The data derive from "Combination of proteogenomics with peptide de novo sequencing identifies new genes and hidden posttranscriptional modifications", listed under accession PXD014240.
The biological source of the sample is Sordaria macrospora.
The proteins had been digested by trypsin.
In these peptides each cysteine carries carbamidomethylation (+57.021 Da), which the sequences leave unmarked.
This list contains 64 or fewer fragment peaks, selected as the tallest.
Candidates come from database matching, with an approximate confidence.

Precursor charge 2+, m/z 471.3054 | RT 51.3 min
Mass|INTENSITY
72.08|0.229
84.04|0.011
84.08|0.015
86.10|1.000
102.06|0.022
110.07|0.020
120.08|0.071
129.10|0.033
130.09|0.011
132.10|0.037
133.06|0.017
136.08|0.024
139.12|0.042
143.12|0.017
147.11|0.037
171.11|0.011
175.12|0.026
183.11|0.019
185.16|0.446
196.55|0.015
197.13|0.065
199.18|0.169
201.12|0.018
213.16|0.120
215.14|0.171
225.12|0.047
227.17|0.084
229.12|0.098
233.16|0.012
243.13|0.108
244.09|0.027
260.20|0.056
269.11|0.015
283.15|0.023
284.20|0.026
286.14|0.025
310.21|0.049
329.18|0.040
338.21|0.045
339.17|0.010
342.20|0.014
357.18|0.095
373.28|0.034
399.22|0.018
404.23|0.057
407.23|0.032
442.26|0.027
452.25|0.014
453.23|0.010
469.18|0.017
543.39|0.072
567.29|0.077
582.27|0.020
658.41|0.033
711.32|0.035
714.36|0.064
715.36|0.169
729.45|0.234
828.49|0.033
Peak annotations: y1 +K 147.11; y2 +I 260.20; y3 +I 373.28; y5 +GL 543.39; y6 +D 658.41; y7 +A 729.45; b2 +LV 213.16; b3 +A 284.20; b4 +D 399.22; y1-18 129.10; y1-17 130.09; a2 185.16; internal-VA-28 143.12; internal-VA 171.11; internal-LI-28 199.18; internal-LI 227.17; internal-ADG 244.09; internal-VAD 286.14; internal-ADGL 357.18; imm(V) 72.08; imm(K-17) 84.08; imm(L/I) 86.10
First choice: LVADGLIIK
Probability: 0.99
Modified residues: none; Share of listed intensity explained: 64%; Bonds covered: 6 of 8; Observed mass: 940.596 Da; Stretches of unproven order: L1-V2, G5-L6